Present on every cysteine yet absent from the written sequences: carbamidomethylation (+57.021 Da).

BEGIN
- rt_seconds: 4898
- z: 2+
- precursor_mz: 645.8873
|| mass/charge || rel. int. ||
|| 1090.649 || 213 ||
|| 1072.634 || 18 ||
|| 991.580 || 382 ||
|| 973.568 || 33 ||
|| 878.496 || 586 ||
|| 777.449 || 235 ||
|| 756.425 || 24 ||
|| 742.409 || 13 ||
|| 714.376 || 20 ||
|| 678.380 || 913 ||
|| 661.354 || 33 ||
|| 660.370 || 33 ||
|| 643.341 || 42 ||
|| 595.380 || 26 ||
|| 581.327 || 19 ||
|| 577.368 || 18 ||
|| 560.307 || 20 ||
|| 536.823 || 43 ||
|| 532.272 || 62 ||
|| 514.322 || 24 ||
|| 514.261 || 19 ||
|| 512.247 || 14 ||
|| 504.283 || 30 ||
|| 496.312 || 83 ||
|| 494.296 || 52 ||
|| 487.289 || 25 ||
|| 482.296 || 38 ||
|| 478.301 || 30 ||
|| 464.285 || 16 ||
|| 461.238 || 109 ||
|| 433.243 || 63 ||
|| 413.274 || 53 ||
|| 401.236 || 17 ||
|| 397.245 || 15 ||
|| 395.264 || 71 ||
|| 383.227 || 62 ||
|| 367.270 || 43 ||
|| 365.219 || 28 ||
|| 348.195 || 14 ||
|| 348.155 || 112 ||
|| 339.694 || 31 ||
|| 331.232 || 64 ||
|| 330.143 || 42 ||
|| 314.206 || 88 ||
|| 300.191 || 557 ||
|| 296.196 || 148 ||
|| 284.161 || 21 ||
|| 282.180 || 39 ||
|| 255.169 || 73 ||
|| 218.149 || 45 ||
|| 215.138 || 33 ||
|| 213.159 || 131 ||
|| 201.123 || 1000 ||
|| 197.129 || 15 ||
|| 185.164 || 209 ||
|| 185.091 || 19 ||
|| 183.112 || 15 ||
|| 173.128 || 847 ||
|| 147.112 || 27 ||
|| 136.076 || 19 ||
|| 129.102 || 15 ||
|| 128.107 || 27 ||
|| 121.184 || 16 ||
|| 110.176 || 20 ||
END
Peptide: SIVLTVPSYIAK (confidence 0.99)
Mods: none; Calculated monoisotopic mass: 1289.7595 Da; Precursor error: +0.4 ppm; Share of listed intensity explained: 89%; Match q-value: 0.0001; Observed mass: 1289.760 Da
Explained peaks: 147.11 (y1+); 218.15 (y2+); 331.23 (y3+); 494.30 (y4+); 581.33 (y5+); 678.38 (y6+); 339.69 (y6++); 777.45 (y7+); 878.50 (y8+); 991.58 (y9+); 1090.65 (y10+); 201.12 (b2+); 300.19 (b3+); 413.27 (b4+); 514.32 (b5+); 129.10 (y1-H2O+); 314.21 (y3-NH3+); 660.37 (y6-H2O+); 661.35 (y6-NH3+); 973.57 (y9-H2O+); 487.29 (y9-H2O++); 1072.63 (y10-H2O+); 536.82 (y10-H2O++); 183.11 (b2-H2O+); 282.18 (b3-H2O+); 395.26 (b4-H2O+); 496.31 (b5-H2O+); 595.38 (b6-H2O+); 173.13 (a2+); 185.09 (PS internal); 185.16 (IV-CO internal); 197.13 (VP internal); 213.16 (IV internal); 215.14 (LT internal); 284.16 (VPS internal); 330.14 (PSY-H2O internal); 348.16 (PSY internal); 461.24 (PSYI internal); 532.27 (PSYIA internal); 136.08 (immonium Y)

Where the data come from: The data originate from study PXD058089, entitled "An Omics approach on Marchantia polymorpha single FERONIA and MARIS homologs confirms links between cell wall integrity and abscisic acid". Species sampled: Marchantia polymorpha. Conditions of this sample: run type: fraction series; material: thallus with rhizoids; pooled conditions: Tak-1, Tak-2, Mpfer-1, Mpmri-1; extract: strong cation exchange fractionation; fraction: SCX fraction 7. The protease used was trypsin. Instrument: Q Exactive Plus (fragmentation by HCD).